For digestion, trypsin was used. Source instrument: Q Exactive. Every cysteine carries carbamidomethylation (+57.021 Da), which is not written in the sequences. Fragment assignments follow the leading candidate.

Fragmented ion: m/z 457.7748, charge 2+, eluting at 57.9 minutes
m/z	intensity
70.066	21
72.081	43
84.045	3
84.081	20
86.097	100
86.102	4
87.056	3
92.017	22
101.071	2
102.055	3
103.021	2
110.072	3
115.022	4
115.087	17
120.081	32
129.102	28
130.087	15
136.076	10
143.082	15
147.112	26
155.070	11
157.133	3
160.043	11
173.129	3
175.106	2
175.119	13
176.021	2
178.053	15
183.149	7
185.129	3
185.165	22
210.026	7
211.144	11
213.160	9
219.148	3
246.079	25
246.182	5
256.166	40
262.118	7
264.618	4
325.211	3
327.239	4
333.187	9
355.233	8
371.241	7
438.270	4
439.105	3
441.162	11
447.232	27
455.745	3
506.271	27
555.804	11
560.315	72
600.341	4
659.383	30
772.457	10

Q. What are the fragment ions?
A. 175.119 = y1 +R, 333.187 = y3 +AS, 447.232 = y4 +N, 560.315 = y5 +L, 659.383 = y6 +V, 143.082 = b2 +AA, 256.166 = b3 +L, 355.233 = b4 +V, 115.087 = a2, 327.239 = a4, 157.133 = internal-AL-CO, 185.129 = internal-AL, 185.165 = internal-LV-CO, 213.160 = internal-LV, 72.081 = immonium V, 86.097 = immonium L/I, 87.056 = immonium N

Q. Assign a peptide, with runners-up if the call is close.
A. AALVLNASR, very strong

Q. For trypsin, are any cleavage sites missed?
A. Missed sites: 0.

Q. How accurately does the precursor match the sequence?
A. Referenced to the computed m/z of 457.7745, the error is +0.6 ppm.

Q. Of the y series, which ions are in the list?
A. y1, y3, y4, y5 and y6.